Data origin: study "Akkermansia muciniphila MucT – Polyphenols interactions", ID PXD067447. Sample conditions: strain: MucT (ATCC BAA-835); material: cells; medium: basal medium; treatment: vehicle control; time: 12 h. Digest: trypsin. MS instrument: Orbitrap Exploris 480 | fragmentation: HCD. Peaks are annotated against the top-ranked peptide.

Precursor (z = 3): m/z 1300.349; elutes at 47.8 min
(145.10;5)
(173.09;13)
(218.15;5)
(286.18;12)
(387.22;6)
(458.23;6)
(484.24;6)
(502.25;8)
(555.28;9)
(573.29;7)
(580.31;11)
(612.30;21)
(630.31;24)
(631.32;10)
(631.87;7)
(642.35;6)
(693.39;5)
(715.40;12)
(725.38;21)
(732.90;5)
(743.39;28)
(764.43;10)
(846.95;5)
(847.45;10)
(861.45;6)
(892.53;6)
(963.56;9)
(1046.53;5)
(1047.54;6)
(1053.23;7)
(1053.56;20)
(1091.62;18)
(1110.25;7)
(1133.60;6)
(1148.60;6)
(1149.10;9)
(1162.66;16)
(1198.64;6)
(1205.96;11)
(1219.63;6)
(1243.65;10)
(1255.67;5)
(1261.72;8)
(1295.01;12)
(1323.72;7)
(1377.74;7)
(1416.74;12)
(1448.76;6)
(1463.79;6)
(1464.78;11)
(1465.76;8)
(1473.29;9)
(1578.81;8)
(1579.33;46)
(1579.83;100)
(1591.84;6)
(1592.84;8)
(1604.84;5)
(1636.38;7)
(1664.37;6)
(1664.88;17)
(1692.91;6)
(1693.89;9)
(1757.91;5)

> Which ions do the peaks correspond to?
a2 145.10; b2 173.09; y2 218.15; b3 286.18; b4 387.22; b5-18 484.24; b5 502.25; b6-18 555.28; b6 573.29; y5 580.31; b7-18 612.30; b7 630.31; y6 693.39; a8 715.40; b8-18 725.38; b8 743.39; y7 764.43; y18(2+) 846.95; y8 892.53; y9 963.56; y22-17(2+) 1047.54; y11 1091.62; y24(2+) 1148.60; y24(2+)+i 1149.10; y12 1162.66; y13 1261.72; y15 1463.79; y32(2+) 1578.81; y17 1591.84; y17+i 1592.84; y18 1692.91

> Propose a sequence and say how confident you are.
TALTDAGLPDIGEHLVGQTAFVTGASDVAGAAKAINTFAK
Posterior probability: 99%

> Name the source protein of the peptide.
Large ribosomal subunit protein uL10 (rplJ, B2UQY4), residues 59 to 98.